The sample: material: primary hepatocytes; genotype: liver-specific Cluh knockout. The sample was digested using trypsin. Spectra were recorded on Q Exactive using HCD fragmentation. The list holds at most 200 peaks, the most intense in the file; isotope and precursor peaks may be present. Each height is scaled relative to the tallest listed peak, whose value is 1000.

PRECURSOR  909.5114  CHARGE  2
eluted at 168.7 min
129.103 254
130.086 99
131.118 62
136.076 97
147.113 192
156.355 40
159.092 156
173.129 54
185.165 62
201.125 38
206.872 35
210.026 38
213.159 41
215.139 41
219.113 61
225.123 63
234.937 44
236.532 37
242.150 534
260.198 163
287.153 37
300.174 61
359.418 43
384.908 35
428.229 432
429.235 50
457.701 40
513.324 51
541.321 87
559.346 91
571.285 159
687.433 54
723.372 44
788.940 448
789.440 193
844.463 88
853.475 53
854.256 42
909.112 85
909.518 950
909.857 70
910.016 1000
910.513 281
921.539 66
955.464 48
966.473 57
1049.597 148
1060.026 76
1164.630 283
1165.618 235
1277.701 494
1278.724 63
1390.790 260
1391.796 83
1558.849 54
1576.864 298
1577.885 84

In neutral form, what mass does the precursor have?
Applying (m/z − 1.00728) × 2 yields 1817.008 Da.

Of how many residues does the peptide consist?
15 residues long.

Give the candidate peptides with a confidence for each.
LQWLLDQSFKGEIIK
Match confidence: 0.99

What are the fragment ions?
147.113 → y1
260.198 → y2
559.346 → y5
687.433 → y6
921.539 → y8
1049.597 → y9
1164.630 → y10
1277.701 → y11
1390.790 → y12
1576.864 → y13
788.940 → y13++
242.150 → b2
428.229 → b3
541.321 → b4
723.372 → b12++
1558.849 → b13
129.103 → y1-H2O
130.086 → y1-NH3
844.463 → y14-NH3++
225.123 → b2-NH3
159.092 → W immonium
429.235 → b3 isotope
789.440 → y13++ isotope
1391.796 → y12 isotope

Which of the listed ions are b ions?
b2, b3, b4, b12 and b13.